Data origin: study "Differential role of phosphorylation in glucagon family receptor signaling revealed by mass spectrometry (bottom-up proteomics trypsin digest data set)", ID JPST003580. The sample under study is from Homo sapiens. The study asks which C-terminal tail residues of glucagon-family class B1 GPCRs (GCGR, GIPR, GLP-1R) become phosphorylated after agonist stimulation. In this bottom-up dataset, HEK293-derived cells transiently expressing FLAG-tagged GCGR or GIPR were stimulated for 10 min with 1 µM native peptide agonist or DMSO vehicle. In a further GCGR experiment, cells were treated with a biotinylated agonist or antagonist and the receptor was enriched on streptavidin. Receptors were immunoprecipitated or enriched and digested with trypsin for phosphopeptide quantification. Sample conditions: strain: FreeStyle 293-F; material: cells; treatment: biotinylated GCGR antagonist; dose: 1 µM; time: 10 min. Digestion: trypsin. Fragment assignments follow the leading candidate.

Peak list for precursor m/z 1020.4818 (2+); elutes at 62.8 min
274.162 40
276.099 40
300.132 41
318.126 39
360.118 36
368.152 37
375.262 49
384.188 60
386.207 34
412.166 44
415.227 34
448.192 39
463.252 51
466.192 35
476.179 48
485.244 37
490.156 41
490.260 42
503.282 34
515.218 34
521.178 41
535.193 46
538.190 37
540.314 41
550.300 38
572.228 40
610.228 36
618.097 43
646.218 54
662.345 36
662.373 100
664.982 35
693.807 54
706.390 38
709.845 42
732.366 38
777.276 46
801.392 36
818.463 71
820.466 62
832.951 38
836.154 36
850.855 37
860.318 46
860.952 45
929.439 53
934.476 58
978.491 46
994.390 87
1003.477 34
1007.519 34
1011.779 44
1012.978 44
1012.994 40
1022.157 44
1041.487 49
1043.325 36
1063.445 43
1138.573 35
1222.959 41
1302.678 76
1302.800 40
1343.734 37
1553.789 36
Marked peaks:
y6	662.373
y8 +GV	818.463
y13	1302.678
b2 +GW[Dioxidation]	276.099
b4 +FD	538.190
b9	994.390
y11-H2O++	550.300
b7-H2O	777.276
Proposed peptides:
1. GW[Dioxidation]FDAEGQALDGVSISDLK, probability 40%
Measured neutral mass: 2038.949 Da